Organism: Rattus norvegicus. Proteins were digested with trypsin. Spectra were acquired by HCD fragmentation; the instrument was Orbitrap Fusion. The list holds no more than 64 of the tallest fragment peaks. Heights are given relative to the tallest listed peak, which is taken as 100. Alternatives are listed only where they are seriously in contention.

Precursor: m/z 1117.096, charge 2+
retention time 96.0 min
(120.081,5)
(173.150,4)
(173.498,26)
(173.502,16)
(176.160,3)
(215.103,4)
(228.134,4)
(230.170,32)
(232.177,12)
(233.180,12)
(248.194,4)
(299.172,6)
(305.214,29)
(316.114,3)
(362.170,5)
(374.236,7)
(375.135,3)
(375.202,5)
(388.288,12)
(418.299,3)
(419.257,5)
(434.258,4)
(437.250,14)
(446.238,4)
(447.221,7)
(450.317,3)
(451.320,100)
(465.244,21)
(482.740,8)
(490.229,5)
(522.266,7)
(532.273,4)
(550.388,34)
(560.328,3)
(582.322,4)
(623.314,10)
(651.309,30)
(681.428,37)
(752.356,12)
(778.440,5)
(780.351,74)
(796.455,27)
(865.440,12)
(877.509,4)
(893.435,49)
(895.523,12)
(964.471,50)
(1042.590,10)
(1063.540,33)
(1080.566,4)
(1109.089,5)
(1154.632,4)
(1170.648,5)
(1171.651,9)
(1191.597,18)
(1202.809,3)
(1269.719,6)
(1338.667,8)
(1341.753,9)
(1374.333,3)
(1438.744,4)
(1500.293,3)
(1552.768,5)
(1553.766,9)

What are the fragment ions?
120.08: imm F
215.10: VD internal
228.13: VQ internal
299.17: AVQ internal
305.21: whole tag
316.11: GEE internal
362.17: FVD internal
375.20: VQF internal
437.25: a1
446.24: AVQF internal
451.32: y1
465.24: b1
490.23: QFVD internal
522.27: b2
550.39: y2
623.31: a3
651.31: b3
681.43: y3
752.36: a4
778.44: y4-18
780.35: b4
796.46: y4
865.44: a5
877.51: y5-18
893.44: b5
895.52: y5
964.47: b6
1042.59: y6
1063.54: b7
1170.65: y7
1191.60: b8
1269.72: y8
1338.67: b9
1552.77: b11
1553.77: b11 13C

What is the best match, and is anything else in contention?
(tmtpro)-C(cam)GEEIAVQFVDMVK(tmtpro) (confidence 0.99)

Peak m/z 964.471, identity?
The peak at m/z 964.471 comes from b6, that is, the first 6 residues (CGEEIA), charge 1+.

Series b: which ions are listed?
b1, b2, b3, b4, b5, b6, b7, b8, b9 and b11.

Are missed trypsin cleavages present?
There are none.